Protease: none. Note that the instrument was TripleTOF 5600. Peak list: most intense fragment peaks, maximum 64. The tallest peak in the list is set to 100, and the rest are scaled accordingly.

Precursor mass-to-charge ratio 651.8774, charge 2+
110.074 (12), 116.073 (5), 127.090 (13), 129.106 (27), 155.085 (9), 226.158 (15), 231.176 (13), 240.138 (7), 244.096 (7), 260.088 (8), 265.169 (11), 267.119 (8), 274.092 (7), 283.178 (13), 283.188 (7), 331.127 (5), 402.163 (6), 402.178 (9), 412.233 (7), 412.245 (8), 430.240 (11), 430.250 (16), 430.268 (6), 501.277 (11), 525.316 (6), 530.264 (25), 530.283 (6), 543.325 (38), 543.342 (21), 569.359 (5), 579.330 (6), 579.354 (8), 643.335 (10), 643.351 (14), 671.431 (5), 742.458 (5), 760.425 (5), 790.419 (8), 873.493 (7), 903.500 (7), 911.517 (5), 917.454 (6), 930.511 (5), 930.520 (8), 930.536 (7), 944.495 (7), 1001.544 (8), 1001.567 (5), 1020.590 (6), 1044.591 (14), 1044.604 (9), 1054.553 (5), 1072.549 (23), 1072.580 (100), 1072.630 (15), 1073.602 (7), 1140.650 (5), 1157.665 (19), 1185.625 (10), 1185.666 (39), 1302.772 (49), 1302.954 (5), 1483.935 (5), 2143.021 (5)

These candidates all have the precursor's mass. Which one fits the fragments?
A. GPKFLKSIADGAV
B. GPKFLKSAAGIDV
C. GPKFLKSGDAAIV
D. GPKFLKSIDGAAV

Answer: C
The counts of b and y ions that match are 9 for A, 9 for B, 14 for C and 9 for D.

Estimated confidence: confident, 99%
Ions assigned:
127.090: a2
155.085: b2
226.158: int. PK
231.176: y2
244.096: int. GDA
260.088: int. SGD
265.169: b3-18
283.178: b3
331.127: int. SGDA
412.233: b4-18
430.240: b4
501.277: b10^2
525.316: b5-18
543.325: b5
643.351: prec-17^2
671.431: b6
760.425: y8
873.493: y9
930.511: b9
1001.544: b10
1020.590: y10
1044.591: a11
1054.553: b11-18
1072.580: b11
1157.665: a12
1185.666: b12